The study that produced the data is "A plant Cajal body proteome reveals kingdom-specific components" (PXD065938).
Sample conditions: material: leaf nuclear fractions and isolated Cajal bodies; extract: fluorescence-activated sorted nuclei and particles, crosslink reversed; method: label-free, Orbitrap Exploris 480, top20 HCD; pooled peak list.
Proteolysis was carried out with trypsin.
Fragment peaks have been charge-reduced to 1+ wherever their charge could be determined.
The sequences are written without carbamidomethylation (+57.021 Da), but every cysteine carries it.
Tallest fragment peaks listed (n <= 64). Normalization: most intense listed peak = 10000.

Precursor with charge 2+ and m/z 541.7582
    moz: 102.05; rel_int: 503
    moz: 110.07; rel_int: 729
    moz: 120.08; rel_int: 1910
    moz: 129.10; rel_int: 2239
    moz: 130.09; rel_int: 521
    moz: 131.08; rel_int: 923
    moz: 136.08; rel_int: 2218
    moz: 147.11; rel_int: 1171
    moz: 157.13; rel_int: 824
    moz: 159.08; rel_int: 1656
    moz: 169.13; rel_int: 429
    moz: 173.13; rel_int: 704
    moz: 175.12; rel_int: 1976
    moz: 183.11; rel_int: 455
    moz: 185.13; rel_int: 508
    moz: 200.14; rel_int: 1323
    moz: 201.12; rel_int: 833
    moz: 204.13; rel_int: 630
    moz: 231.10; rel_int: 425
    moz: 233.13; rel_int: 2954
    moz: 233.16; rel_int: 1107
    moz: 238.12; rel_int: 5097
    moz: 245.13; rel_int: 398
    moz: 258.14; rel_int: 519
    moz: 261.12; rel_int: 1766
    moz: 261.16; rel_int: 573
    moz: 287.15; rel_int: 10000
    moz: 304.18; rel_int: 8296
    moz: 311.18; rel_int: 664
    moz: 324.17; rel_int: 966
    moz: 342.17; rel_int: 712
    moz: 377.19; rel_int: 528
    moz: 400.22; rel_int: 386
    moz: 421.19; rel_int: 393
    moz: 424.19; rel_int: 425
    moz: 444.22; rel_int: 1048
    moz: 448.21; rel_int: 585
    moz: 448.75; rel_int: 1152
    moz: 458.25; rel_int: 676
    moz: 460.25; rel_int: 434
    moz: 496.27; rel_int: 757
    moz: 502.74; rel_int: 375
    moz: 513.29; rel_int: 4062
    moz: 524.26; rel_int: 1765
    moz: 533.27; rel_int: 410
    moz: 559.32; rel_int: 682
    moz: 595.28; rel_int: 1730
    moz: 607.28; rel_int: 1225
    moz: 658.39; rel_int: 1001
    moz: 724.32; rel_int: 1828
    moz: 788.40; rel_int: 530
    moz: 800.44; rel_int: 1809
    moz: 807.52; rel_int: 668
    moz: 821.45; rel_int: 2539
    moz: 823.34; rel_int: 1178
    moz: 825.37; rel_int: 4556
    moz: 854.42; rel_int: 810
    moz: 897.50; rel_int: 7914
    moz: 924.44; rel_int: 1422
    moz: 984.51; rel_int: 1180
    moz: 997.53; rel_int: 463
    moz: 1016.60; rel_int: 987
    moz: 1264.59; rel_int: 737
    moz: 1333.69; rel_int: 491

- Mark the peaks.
  102.05 [imm E]; 120.08 [imm F]; 131.08 [a2]; 159.08 [b2]; 175.12 [y1]; 258.14 [b3]; 448.21 [y4]; 595.28 [y5]; 724.32 [y6]; 825.37 [y7]; 924.44 [y8]

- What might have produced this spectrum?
  SAVTEFTGDR
Posterior probability: 99%

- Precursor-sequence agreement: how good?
  The error is -2.0 ppm relative to the theoretical m/z of 541.7593.

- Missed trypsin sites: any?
  No missed sites.

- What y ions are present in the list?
  y1, y4, y5, y6, y7 and y8.

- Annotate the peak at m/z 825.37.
  Peak at m/z 825.37, assigned y7: the last 7 residues (TEFTGDR), charge 1+.